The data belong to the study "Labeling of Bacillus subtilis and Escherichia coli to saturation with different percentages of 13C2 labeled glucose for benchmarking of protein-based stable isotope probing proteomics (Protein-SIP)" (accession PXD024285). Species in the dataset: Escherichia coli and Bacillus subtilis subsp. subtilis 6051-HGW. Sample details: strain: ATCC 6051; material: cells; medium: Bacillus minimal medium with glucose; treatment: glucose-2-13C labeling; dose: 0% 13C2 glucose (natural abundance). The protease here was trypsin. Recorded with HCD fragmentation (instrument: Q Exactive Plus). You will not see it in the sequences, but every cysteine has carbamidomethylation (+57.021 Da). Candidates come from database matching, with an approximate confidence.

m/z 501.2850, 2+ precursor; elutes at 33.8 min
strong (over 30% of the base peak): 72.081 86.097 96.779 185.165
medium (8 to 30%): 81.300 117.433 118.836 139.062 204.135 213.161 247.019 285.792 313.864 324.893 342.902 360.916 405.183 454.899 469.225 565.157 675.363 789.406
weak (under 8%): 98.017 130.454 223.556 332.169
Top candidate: VINVEKDGK
Confidence: 90%
Other possibilities: nothing close
Modifications: none | Molecular formula: C43H76N12O15 | Calculated mass: 1000.5553 Da | Precursor error: +0.1 ppm | Explained intensity: 55% | Cleavages seen: 3 of 8 | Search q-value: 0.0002 | From protein: Uncharacterized protein YabR (yabR, P37560) | Neutral mass: 1000.555 Da
Fragment assignments:
* 72.08 = V immonium
* 86.10 = L/I immonium
* 185.17 = a2
* 204.14 = y2
* 213.16 = b2
* 675.36 = y6
* 789.41 = y7